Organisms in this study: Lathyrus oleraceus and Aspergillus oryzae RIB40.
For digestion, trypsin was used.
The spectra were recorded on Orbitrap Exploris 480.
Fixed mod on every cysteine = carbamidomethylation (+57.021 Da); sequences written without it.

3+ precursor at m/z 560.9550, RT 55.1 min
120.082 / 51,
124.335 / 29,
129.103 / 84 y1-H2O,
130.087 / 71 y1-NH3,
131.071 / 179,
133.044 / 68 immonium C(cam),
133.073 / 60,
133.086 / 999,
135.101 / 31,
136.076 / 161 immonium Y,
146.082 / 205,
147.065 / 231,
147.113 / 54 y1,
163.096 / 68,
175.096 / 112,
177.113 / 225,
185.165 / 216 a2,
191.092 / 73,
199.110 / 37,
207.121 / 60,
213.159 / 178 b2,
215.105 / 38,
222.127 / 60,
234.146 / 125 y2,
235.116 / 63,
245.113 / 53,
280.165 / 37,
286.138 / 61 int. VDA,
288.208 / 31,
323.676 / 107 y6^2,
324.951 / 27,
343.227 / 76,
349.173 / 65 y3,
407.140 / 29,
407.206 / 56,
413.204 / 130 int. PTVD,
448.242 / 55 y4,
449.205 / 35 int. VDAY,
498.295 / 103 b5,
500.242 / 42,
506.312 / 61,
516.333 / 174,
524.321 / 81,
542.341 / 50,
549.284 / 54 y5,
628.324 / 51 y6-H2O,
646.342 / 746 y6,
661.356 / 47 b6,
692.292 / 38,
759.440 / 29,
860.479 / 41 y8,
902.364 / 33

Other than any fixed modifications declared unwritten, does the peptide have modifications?
None.

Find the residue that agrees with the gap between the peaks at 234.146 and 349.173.
The spacing comes out at 115.027. That corresponds to aspartate (D), residue mass 115.027.

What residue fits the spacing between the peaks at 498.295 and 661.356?
The difference is 163.061, which corresponds to tyrosine (Y), residue mass 163.063.

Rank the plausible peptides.
VIVDAYCTIPTVDSK
Estimated confidence: very high
Runners-up: -

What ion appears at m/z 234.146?
Peak at m/z 234.146, assigned y2: the last 2 residues (SK), charge 1+.

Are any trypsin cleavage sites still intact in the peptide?
Missed sites: 0.

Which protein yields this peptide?
Leucine aminopeptidase A (lapA, Q2U1F3, Aspergillus oryzae), residues 295 to 309.

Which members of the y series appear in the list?
y1, y2, y3, y4, y5, y6 and y8.